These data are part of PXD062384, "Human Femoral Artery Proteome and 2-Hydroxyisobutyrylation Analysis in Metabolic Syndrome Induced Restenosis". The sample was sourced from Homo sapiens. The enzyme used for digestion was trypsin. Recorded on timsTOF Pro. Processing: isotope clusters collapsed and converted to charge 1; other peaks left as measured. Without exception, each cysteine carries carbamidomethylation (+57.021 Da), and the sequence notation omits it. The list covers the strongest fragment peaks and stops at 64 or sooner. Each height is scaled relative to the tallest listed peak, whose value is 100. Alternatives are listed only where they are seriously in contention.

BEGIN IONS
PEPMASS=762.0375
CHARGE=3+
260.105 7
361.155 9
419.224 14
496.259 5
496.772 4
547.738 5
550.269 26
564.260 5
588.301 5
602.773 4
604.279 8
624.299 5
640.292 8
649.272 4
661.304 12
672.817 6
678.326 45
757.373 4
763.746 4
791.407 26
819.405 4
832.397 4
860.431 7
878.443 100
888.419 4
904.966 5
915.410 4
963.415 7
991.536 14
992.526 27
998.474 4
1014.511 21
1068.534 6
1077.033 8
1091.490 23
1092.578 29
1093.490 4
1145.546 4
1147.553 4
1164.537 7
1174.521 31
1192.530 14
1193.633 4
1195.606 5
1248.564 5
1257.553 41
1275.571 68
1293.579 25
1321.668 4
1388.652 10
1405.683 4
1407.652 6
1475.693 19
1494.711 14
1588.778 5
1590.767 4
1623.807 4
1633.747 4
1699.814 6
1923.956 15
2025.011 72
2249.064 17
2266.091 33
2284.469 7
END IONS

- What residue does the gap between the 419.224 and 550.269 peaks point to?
  The spacing of 131.045 matches methionine (M), whose residue mass is 131.040.

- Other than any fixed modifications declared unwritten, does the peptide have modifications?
  No, there is none to report.

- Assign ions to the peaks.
  y4 = 419.224; y5 = 550.269; y6 = 678.326; y7 = 791.407; y8 = 878.443; y9 = 991.536; y9++ = 496.259; y10 = 1092.578; y11 = 1193.633; y12 = 1321.668; y16++ = 904.966; y17 = 1923.956; y18 = 2025.011; y19++ = 1077.033; b2 = 260.105; b3 = 361.155; b5 = 604.279; b8 = 963.415; b9 = 1091.490; b10 = 1192.530; b11 = 1293.579; y6-NH3 = 661.304; y8-H2O = 860.431; y11-H2O++ = 588.301; y15-NH3++ = 832.397; y19-NH3++ = 1068.534; b10-H2O = 1174.521; b11-H2O = 1275.571; b12-H2O = 1388.652; b13-H2O = 1475.693; b14-H2O = 1588.778; a10 = 1164.537

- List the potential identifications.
  MQTDKPFDQTTISLQMGTNK
Estimated confidence: 99%
Competing matches: none close

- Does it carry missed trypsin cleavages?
  Count: 0.

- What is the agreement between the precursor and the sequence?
  Error in ppm: +1.4 (calculated m/z 762.0364).

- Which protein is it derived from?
  Calponin-3 (CNN3, Q15417), residues 193 to 212.

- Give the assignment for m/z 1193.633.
  The ion y11 accounts for m/z 1193.633: the last 11 residues (TTISLQMGTNK), charge 1+.